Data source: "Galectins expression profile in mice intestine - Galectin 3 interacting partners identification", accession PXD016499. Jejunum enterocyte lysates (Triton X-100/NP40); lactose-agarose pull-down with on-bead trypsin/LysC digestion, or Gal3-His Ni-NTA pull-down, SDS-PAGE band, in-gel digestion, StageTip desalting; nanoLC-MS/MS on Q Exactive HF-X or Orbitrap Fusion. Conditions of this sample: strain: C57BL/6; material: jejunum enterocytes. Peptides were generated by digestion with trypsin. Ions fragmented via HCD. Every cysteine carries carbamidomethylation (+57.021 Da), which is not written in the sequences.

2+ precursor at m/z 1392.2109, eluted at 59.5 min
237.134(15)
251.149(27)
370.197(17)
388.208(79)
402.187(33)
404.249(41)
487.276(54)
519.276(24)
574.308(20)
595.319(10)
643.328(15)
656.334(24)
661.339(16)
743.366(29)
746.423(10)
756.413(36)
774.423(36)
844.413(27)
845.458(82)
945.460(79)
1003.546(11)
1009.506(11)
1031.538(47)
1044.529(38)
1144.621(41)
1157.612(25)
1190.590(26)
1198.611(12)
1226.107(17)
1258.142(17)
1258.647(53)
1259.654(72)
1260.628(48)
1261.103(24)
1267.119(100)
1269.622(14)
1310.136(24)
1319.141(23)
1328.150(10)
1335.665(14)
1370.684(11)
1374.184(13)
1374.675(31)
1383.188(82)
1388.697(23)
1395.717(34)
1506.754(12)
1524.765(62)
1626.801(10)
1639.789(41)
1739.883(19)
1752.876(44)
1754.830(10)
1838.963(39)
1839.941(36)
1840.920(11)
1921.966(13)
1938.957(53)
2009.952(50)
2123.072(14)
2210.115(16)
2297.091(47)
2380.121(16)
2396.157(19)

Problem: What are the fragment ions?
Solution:
y4 404.25
y5 +D 519.28
y6 +H 656.33
y7 +S 743.37
y8 +T 844.41
y9 +T 945.46
y10 +V 1044.53
y11 +L 1157.61
y13 +HT 1395.72
y14 +E 1524.77
y15 +D 1639.79
y16 +L 1752.88
y17 +W 1938.96
y19 +LA 2123.07
y20 +S 2210.12
y22^2 +VS 1198.61
y24^2 +HH 1335.67
b2 +LH 251.15
b3 +H 388.21
b4 +V 487.28
b5 +S 574.31
b6 +S 661.34
b7 +L 774.42
b8 +A 845.46
b9 +W 1031.54
b10 +L 1144.62
b11 +D 1259.65
b12 +E 1388.70
b14 +HT 1626.80
b15 +L 1739.88
b16 +V 1838.96
b21^2 1190.59
b22^2 +A 1226.11
b23^2 +S 1269.62
b24^2 +V 1319.14
y14-H2O 1506.75
b3-H2O 370.20
b6-H2O 643.33
b7-H2O 756.41
b12-H2O 1370.68
b24-H2O^2 1310.14
a7 746.42
a9 1003.55
parent-H2O^2 1383.19
int(HV) 237.13

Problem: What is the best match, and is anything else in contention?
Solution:
* LHHVSSLAWLDEHTLVTTSHDASVK (99%)

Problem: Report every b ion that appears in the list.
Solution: b2, b3, b4, b5, b6, b7, b8, b9, b10, b11, b12, b14, b15, b16, b21, b22, b23 and b24.

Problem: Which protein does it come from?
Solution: WD repeat-containing protein 1 (Wdr1, O88342), residues 576 to 600.

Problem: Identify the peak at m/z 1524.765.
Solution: m/z 1524.765 represents y14, namely the last 14 residues (EHTLVTTSHDASVK), charge 1+.